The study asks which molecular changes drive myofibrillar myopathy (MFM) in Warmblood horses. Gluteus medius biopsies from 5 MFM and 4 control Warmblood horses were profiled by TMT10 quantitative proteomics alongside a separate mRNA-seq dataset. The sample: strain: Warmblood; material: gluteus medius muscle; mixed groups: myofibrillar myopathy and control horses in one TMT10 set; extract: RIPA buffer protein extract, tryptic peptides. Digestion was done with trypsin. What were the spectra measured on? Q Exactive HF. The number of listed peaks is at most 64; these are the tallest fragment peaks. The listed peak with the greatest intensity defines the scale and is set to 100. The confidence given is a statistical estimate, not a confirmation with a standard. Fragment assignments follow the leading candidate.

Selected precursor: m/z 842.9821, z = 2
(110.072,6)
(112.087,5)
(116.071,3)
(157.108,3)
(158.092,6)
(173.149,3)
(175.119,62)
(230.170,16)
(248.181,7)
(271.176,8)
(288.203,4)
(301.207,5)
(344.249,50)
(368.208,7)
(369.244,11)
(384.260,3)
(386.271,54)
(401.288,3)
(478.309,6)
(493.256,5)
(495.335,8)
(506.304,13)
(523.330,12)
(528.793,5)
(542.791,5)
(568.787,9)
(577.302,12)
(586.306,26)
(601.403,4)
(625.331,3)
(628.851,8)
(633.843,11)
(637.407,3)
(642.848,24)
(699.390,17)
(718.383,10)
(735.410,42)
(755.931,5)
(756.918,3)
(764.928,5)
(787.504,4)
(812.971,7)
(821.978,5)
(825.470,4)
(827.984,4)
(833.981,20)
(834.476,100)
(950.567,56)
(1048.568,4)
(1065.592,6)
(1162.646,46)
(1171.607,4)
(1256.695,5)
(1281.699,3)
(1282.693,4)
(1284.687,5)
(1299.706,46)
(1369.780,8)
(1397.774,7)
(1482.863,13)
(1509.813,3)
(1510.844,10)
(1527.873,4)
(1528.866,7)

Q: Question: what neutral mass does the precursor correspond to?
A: From (m/z − 1.00728) × 2 we get 1683.950 Da.

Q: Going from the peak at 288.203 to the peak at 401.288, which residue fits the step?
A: For a gap of 113.085, the match is leucine or isoleucine (L/I), with residue mass 113.084.

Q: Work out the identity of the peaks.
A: 175.119 [y1], 288.203 [y2], 401.288 [y3], 601.403 [y5], 787.504 [y7], 950.567 [y8], 1065.592 [y9], 1162.646 [y10], 1299.706 [y11], 386.271 [b1], 523.330 [b2], 735.410 [b4], 493.256 [b6^2], 542.791 [b7^2], 1171.607 [b8], 586.306 [b8^2], 1284.687 [b9], 642.848 [b9^2], 1397.774 [b10], 699.390 [b10^2], 1510.844 [b11], 755.931 [b11^2], 157.108 [y1-H2O], 158.092 [y1-NH3], 271.176 [y2-NH3], 384.260 [y3-NH3], 1048.568 [y9-NH3], 1281.699 [y11-H2O], 506.304 [b2-NH3], 718.383 [b4-NH3], 577.302 [b8-H2O^2], 633.843 [b9-H2O^2], 495.335 [a2], 1256.695 [a9], 1369.780 [a10], 1482.863 [a11], 833.981 [prec-H2O^2], 834.476 [prec-NH3^2], 110.072 [Imm-H], 112.087 [Imm-R-NH3], 230.170 [whole tag], 1282.693 [y11-H2O M+1]

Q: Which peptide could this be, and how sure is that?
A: [TMT6plex]-RHPDYSVSLLLR (confident, 99%)